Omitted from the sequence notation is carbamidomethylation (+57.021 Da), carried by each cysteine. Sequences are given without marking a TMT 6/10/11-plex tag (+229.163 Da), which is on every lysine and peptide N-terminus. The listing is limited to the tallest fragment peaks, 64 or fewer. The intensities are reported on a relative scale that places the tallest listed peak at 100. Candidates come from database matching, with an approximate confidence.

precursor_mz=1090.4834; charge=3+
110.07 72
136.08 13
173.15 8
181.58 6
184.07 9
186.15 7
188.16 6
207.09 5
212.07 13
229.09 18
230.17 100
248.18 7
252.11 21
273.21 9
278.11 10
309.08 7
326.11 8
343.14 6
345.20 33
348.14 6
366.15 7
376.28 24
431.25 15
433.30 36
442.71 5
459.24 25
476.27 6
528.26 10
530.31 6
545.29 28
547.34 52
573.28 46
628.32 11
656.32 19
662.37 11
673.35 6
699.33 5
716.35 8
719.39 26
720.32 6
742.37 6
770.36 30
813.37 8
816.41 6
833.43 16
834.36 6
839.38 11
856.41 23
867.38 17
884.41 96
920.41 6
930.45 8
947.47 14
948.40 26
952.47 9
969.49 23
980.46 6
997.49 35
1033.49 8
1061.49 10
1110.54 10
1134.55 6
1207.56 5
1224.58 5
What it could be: {"DNNM[Oxidation]NNIHNNNNNNYNYNNGDNGK": "99%"}
Cleavages seen: 16 of 23 | From protein: Uncharacterized protein (PF3D7_0704300, A0A143ZVW7) | Protein positions: 1039-1062 | Species: Plasmodium falciparum | Order not shown by the fragments: H8-Y15
Ions assigned: immonium H at 110.07, immonium Y at 136.08, internal NN at 229.09, tag ion at 230.17, internal HN at 252.11, internal NY at 278.11, internal NNN at 343.14, b1 at 345.20, internal HNN at 366.15, y1 at 376.28, a2 at 431.25, y2 at 433.30, b2 at 459.24, y3-NH3 at 530.31, a3 at 545.29, y3 at 547.34, b3 at 573.28, b4-CH4SO at 656.32, y4 at 662.37, y5 at 719.39, b4 at 720.32, b5-CH4SO at 770.36, y6-NH3 at 816.41, y6 at 833.43, b5 at 834.36, b6-CH4SO at 884.41, a6 at 920.41, y7-NH3 at 930.45, y7 at 947.47, b6 at 948.40, b7-CH4SO at 997.49, a7 at 1033.49, b7 at 1061.49, y8 at 1110.54, b8-CH4SO at 1134.55, y9-NH3 at 1207.56, y9 at 1224.58

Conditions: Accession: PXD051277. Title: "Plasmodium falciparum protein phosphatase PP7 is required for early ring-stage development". The sample analysed here came from Plasmodium falciparum 3D7. Sample details: strain: 3D7 DiCre PP7-HA:loxP; material: schizonts (saponin-lysed parasite pellet); medium: RPMI 1640 with Albumax II in human erythrocytes; extract: SMOAC phosphopeptide enrichment, basic reversed-phase fractionation; tmt channels: vehicle (DMSO) vs rapamycin-induced PP7 disruption, 5 each; fraction: fraction 4. The peptides come from proteins digested with trypsin. Mass spectrometer Orbitrap Eclipse, fragmentation HCD.